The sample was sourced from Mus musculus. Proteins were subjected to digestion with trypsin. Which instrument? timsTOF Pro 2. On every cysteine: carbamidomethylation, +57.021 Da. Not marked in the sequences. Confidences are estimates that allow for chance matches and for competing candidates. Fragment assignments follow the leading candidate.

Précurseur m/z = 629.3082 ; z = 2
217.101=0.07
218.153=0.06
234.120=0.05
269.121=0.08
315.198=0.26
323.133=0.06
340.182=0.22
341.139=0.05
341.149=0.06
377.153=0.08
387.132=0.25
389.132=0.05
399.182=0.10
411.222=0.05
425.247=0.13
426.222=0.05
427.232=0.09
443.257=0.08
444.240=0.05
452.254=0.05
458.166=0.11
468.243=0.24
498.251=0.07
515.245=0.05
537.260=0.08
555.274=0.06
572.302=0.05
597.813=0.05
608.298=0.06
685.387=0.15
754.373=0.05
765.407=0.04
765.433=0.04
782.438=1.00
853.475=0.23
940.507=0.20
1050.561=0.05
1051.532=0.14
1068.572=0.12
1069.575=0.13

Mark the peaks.
782.44 = y7 | 315.20 = y3 | 387.13 = b3-H2O | 468.24 = int PLEQ | 853.48 = y8 | 940.51 = y9 | 685.39 = y6 | 1051.53 = y10-NH3 | 1069.58 = y10 M+1 | 425.25 = y4-H2O | 1068.57 = y10 | 458.17 = b4-H2O | 443.26 = y4 | 377.15 = a3 | 555.27 = y5-NH3 | 218.15 = y2 | 572.30 = y5 | 411.22 = int APLE | 1050.56 = y10-H2O | 765.41 = y7-NH3

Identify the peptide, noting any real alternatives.
[+42.0106]-M[+15.9949]QSAPLEQPAK
Match confidence: 0.99